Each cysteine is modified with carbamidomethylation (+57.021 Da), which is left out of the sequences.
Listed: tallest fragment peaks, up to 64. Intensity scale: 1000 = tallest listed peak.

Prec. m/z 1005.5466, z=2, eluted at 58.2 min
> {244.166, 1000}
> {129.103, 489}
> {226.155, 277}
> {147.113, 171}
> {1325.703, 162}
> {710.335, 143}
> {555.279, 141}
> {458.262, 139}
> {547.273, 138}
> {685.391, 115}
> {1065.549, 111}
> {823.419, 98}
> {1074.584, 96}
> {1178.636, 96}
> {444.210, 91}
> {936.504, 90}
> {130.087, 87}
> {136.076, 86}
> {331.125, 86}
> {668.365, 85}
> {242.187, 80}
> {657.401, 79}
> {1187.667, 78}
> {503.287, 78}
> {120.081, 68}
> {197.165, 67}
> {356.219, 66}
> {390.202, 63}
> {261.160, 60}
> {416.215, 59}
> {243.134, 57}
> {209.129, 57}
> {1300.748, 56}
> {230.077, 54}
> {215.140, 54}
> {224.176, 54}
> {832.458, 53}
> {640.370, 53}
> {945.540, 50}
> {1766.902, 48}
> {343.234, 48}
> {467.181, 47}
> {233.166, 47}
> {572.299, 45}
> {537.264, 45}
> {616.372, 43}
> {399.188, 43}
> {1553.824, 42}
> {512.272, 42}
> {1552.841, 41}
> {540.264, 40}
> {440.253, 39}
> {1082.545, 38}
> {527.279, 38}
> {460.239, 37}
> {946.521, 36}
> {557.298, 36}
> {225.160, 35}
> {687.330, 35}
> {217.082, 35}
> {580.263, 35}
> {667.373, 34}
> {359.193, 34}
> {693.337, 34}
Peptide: KLTDNIFLEILYSTDPK
Probability: 99%
Modifications: none | Monoisotopic mass: 2009.0721 Da | Precursor error: +3.3 ppm | Intensity explained: 85% | From protein: Deoxynucleoside triphosphate triphosphohydrolase SAMHD1 (SAMHD1, Q9Y3Z3) | Species: Homo sapiens
Fragment annotation: 147.113: y1 | 244.166: y2 | 359.193: y3 | 460.239: y4 | 547.273: y5 | 710.335: y6 | 823.419: y7 | 936.504: y8 | 1065.549: y9 | 1178.636: y10 | 1325.703: y11 | 1552.841: y13 | 242.187: b2 | 343.234: b3 | 458.262: b4 | 572.299: b5 | 685.391: b6 | 832.458: b7 | 945.540: b8 | 1074.584: b9 | 1187.667: b10 | 1300.748: b11 | 129.103: y1-H2O | 130.087: y1-NH3 | 226.155: y2-H2O | 224.176: b2-H2O | 225.160: b2-NH3 | 440.253: b4-H2O | 555.279: b5-NH3 | 667.373: b6-H2O | 668.365: b6-NH3 | 215.140: internal-LT | 217.082: internal-TD | 230.077: internal-DN | 233.166: internal-IF-CO | 243.134: internal-LE | 261.160: internal-IF | 331.125: internal-TDN | 356.219: internal-LEI | 390.202: internal-FLE | 444.210: internal-LTDN | 467.181: internal-YSTD | 503.287: internal-IFLE | 120.081: immonium F | 136.076: immonium Y

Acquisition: Species sampled: Homo sapiens. Fragmented by HCD.